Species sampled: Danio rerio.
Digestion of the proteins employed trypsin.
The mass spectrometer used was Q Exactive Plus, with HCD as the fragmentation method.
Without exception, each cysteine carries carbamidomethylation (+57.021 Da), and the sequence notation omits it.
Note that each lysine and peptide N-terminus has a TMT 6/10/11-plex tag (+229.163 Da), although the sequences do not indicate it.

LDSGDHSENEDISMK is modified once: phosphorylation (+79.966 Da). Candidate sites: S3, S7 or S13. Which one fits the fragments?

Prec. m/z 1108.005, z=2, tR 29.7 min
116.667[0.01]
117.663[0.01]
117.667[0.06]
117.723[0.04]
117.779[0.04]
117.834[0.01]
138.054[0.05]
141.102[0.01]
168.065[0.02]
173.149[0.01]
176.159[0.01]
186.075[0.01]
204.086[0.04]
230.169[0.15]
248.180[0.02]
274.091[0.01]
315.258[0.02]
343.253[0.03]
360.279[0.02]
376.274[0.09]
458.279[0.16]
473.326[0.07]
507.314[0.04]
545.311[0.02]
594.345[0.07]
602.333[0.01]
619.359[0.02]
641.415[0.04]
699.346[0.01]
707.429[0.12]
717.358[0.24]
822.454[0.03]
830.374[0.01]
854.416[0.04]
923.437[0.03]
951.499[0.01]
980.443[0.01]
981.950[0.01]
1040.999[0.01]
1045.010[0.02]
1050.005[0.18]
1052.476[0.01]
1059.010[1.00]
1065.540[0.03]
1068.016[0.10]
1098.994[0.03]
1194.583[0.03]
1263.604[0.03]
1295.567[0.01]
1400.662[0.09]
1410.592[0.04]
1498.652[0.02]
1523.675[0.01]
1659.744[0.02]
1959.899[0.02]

It is S7, and not S3, that fits b3 at 545.311, b5 at 717.358 and b6 at 854.416. S7 fits y3 at 594.345, y4 at 707.429 and y5 at 822.454; the alternative, S13, fails to. Site = S7; peptide = LDSGDHS(ph)ENEDISMK.

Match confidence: 0.99
Annotated peaks:
m/z 230.169: whole tag
m/z 315.258: a1
m/z 343.253: b1
m/z 376.274: y1
m/z 458.279: b2
m/z 507.314: y2
m/z 545.311: b3
m/z 594.345: y3
m/z 602.333: b4
m/z 699.346: b5-H2O
m/z 707.429: y4
m/z 717.358: b5
m/z 822.454: y5
m/z 830.374: y13-H3PO4++
m/z 854.416: b6
m/z 923.437: b7-H3PO4
m/z 951.499: y6
m/z 1052.476: b8-H3PO4
m/z 1059.010: parent-H3PO4++
m/z 1065.540: y7
m/z 1098.994: parent-H2O++
m/z 1194.583: y8
m/z 1263.604: y9-H3PO4
m/z 1295.567: b10-H3PO4
m/z 1400.662: y10-H3PO4
m/z 1410.592: b11-H3PO4
m/z 1523.675: b12-H3PO4
m/z 1659.744: y13-H3PO4